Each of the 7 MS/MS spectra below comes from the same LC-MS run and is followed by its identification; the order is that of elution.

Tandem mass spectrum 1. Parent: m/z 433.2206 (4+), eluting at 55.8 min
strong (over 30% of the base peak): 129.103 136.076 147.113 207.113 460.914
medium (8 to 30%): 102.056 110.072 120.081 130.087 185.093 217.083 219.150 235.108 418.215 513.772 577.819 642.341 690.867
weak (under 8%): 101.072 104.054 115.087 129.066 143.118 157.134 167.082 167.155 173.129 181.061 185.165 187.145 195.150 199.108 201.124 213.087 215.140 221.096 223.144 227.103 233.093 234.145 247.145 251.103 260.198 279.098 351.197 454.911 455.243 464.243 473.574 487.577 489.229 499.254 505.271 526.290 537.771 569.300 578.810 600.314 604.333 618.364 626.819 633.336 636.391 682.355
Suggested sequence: AYDPETRSSSGIRYK
Est. probability: 0.90
Alternatives: none
Molecular formula: C74H116N22O26
Explained intensity: 66%
Protein match: Desmocollin-2 (DSC2, Q02487)
Residues: 495-509
Peak assignments: imm(E) (102.056); y1-H2O (129.103); y1-NH3 (130.087); imm(Y) (136.076); y1 (147.113); int DP-CO (185.093); int PE-CO (199.108); a2 (207.113); int DP (213.087); int PE (227.103); b2 (235.108); int YD-CO (251.103); int YD (279.098); y12(3+) (460.914); y13(3+) (499.254); y10-NH3(2+) (569.300); y10(2+) (577.819); y11-H2O(2+) (633.336); y5 (636.391); y11(2+) (642.341); y12-NH3(2+) (682.355); y12(2+) (690.867)

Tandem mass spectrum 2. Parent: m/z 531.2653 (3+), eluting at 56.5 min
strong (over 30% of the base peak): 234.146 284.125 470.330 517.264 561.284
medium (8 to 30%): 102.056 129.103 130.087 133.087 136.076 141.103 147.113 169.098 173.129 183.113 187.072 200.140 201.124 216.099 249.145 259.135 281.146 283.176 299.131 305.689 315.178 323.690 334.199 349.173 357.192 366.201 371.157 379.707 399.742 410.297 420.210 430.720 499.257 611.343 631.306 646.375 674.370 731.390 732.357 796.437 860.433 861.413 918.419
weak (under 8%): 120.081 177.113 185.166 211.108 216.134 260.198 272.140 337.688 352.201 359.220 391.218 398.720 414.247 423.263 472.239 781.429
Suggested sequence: TGRVM(+15.99)LGETNPADSK
Est. probability: 0.99
Alternatives: none
Molecular formula: C64H110N20O25S
Explained intensity: 63%
Peak assignments: imm(E) (102.056); y1-H2O (129.103); y1-NH3 (130.087); int PA-CO (141.103); y1 (147.113); int PA (169.098); int GE (187.072); int TN (216.099); y2-H2O (216.134); y2 (234.146); y5(2+) (259.135); b5-H2O(2+) (272.140); b5(2+) (281.146); int PAD (284.125); b3 (315.178); b6(2+) (337.688); y3 (349.173); b7-H2O(2+) (357.192); b7(2+) (366.201); int PADS (371.157); b4 (414.247); y4 (420.210); b8(2+) (430.720); b9-H2O(2+) (472.239); y5-H2O (499.257); y5 (517.264); b5 (561.284); y6 (631.306); a6 (646.375); b6 (674.370); b7 (731.390); y7 (732.357); b8-CH4SO (796.437); b8 (860.433); y9 (918.419)

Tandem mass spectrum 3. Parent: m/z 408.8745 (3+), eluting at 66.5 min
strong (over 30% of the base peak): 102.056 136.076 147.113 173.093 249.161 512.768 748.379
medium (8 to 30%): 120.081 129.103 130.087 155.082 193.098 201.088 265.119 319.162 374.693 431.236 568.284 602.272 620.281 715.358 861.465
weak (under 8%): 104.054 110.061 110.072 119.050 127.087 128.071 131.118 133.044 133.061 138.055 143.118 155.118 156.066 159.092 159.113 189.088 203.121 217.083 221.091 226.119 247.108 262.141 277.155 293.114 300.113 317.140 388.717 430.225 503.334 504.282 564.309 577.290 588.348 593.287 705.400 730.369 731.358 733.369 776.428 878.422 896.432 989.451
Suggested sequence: AEYLC(+57.02)RIGDK
Est. probability: 0.99
Alternatives: none
Molecular formula: C52H85N15O17S
Explained intensity: 75%
Protein match: 26S proteasome non-ATPase regulatory subunit 6 (PSMD6, Q15008)
Residues: 108-117
Peak assignments: imm(E) (102.056); y1-H2O (129.103); y1-NH3 (130.087); imm(C(cam)) (133.044); imm(Y) (136.076); y1 (147.113); a2 (173.093); b2 (201.088); int YL-CO (249.161); y2 (262.141); int EY-CO (265.119); int YL (277.155); int EY (293.114); int C(+57.02)R (317.140); y3 (319.162); y6(2+) (374.693); int LC(+57.02)R (430.225); y7(2+) (431.236); y8(2+) (512.768); y9-H2O(2+) (568.284); y9(2+) (577.290); y5 (588.348); int YLC(+57.02)R (593.287); y6-H2O (730.369); y6-NH3 (731.358); y6 (748.379); y7 (861.465)

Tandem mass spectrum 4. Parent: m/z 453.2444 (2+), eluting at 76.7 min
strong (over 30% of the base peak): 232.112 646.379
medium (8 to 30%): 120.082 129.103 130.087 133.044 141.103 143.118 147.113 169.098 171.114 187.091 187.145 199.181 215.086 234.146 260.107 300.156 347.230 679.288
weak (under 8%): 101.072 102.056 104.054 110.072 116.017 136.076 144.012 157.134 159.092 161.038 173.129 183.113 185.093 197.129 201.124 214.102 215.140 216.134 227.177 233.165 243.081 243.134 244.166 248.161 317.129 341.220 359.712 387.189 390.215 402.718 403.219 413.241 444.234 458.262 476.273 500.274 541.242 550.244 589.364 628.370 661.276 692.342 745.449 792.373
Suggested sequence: C(+57.02)VGLELSK
Est. probability: 0.99
Alternatives: none
Molecular formula: C38H68N10O13S
Explained intensity: 68%
Protein match: Oxysterol-binding protein-related protein 2 (OSBPL2, Q9H1P3)
Residues: 83-90
Peak assignments: imm(E) (102.056); y1-H2O (129.103); y1-NH3 (130.087); a1 (133.044); int GL-CO (143.118); y1 (147.113); int GL (171.114); int LS-CO (173.129); int LS-H2O (183.113); int LS (201.124); int LE-CO (215.140); y2-H2O (216.134); a2 (232.112); y2 (234.146); int LE (243.134); b2 (260.107); int GLE (300.156); b3 (317.129); y3 (347.230); int GLEL (413.241); precursor-H2O(2+) (444.234); y4-H2O (458.262); y4 (476.273); b5-H2O (541.242); y6-H2O (628.370); y6 (646.379); y7 (745.449)

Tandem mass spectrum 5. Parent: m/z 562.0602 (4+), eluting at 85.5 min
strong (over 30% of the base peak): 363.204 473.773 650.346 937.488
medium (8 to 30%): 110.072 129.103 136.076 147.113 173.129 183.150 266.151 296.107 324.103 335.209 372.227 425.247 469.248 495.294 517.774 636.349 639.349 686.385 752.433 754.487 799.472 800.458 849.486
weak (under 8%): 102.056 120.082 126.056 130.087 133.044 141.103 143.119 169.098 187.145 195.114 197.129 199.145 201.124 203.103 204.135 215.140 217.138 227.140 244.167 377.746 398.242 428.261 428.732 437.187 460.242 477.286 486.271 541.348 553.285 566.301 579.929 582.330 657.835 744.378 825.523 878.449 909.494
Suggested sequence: RSSVVSPSHPPPAPPLGSPPGPK
Est. probability: 0.99
Alternatives: none
Molecular formula: C101H161N29O29
Explained intensity: 62%
Protein match: Actin-binding protein WASF2 (WASF2, Q9Y6W5)
Residues: 291-313
Peak assignments: imm(H) (110.072); y1-H2O (129.103); y1-NH3 (130.087); int PA-CO (141.103); y1 (147.113); int PA (169.098); int PP (195.114); int VV (199.145); y2-NH3 (227.140); y2 (244.167); int PPA (266.151); int PPPA (363.204); y4 (398.242); y9(2+) (425.247); b9-H2O(2+) (460.242); b9(2+) (469.248); y10(2+) (473.773); y5 (495.294); b10(2+) (517.774); b11(2+) (566.301); y6 (582.330); y7 (639.349); b13(2+) (650.346); y8 (752.433); y9 (849.486); a9 (909.494); b9 (937.488)

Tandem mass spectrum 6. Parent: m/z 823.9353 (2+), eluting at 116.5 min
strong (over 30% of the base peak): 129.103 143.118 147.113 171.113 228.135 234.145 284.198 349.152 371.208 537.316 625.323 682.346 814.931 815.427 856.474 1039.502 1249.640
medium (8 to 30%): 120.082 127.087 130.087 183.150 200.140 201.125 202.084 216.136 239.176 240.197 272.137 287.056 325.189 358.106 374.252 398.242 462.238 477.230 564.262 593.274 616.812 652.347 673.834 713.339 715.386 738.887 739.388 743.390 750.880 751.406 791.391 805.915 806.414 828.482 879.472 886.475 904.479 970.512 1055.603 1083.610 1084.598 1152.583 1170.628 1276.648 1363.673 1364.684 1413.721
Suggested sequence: AVLNPLC(+57.02)QVDYRAK
Est. probability: 0.90
Alternatives: none
Molecular formula: C72H119N21O21S
Explained intensity: 61%
Peak assignments: y1-H2O (129.103); y1-NH3 (130.087); a2 (143.118); y1 (147.113); b2 (171.113); y2-H2O (200.140); y2-NH3 (201.125); int LN (228.135); b3 (284.198); int LNP (325.189); y3 (374.252); b4 (398.242); y4 (537.316); y10-NH3(2+) (616.812); y10(2+) (625.323); y5 (652.347); y11-NH3(2+) (673.834); y11(2+) (682.346); y12(2+) (738.887); y12(2+) M+1 (739.388); b13(2+) (750.880); y6 (751.406); precursor-H2O(2+) (814.931); precursor-NH3(2+) (815.427); y7 (879.472); y8 (1039.502); y9 (1152.583); y10 (1249.640); y11 (1363.673); y11 M+1 (1364.684)

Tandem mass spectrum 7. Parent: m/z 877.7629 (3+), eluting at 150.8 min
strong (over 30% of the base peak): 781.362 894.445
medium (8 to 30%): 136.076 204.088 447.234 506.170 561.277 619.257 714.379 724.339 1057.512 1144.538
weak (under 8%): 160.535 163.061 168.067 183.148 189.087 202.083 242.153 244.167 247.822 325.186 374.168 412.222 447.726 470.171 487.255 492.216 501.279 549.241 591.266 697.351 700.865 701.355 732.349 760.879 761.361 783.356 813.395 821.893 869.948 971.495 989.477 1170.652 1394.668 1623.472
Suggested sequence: STGQLNLSTSPINSSSYLGYNSNAR
Est. probability: 0.99
Alternatives: none
Molecular formula: C110H175N33O42
Explained intensity: 71%
Protein match: Protein furry homolog-like (FRYL, O94915)
Residues: 1914-1938
Peak assignments: imm(Y) (136.076); b2 (189.087); int NS (202.083); int PIN (325.186); b4 (374.168); int SPIN (412.222); y4 (447.234); y8(2+) (447.726); b5 (487.255); y5 (561.277); b7-NH3 (697.351); b7 (714.379); y6 (724.339); y7 (781.362); y15-NH3(2+) (813.395); y15(2+) (821.893); y8 (894.445); b10-H2O (971.495); b10 (989.477); y9 (1057.512); y10 (1144.538)

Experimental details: The sample originates from Homo sapiens. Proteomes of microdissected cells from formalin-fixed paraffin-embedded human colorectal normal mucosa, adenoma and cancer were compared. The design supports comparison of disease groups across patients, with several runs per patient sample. Experimental condition: material: colorectal tissue, microdissected cells (FFPE); clinical group: cancer. Cleaved with trypsin. Dissociation method: HCD.